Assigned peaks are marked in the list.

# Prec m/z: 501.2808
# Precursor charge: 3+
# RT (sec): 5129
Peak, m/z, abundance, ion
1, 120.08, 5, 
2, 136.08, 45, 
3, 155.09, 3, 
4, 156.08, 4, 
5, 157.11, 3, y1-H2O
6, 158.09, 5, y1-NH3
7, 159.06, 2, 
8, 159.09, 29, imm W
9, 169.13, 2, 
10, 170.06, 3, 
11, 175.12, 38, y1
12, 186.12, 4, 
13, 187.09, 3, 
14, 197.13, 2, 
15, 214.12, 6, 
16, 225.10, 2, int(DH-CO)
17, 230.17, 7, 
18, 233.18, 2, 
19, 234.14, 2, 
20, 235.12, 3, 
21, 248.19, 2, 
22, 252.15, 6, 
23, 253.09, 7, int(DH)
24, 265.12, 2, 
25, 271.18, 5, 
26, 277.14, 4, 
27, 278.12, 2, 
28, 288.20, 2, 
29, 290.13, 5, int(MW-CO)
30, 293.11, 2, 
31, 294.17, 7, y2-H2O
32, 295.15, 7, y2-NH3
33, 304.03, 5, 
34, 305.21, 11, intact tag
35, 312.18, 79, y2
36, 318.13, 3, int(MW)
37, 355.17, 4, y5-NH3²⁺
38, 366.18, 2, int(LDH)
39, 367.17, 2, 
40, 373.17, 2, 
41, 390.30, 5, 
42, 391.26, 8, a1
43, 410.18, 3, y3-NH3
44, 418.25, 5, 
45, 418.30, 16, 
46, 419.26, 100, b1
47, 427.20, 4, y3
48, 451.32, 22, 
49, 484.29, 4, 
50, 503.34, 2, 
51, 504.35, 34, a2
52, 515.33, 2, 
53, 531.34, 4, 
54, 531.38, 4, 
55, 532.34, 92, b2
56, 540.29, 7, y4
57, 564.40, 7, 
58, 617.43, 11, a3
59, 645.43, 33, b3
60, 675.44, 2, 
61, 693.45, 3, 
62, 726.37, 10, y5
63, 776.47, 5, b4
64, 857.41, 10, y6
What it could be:
1. (tmtpro)-NIIMWLDHR - 99%
Modifications: a TMTpro tag on the N-terminus; Molecular formula: C62[13C]7H109N17[15N]2O16S; Calculated mass: 1500.8196 Da; Precursor error: +0.6 ppm; Bond coverage: 8 of 8; Protein match: FGGY carbohydrate kinase domain-containing protein (Fggy, F1LSP9); Residues: 141-149; Taxon: Rattus norvegicus; Order not fixed by the main ion series: none

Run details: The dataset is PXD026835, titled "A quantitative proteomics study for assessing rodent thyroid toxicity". The sample is from Rattus norvegicus. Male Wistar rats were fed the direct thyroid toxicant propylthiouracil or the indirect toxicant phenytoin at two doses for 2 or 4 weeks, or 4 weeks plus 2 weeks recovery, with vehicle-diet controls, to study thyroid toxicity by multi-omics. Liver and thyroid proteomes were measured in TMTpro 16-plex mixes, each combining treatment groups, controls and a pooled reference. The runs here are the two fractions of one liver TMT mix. Conditions of this sample: strain: Wistar (RjHan:WI), male; material: liver; fraction: 1. Digestion protease: trypsin. Data were collected with HCD fragmentation on Q Exactive HF.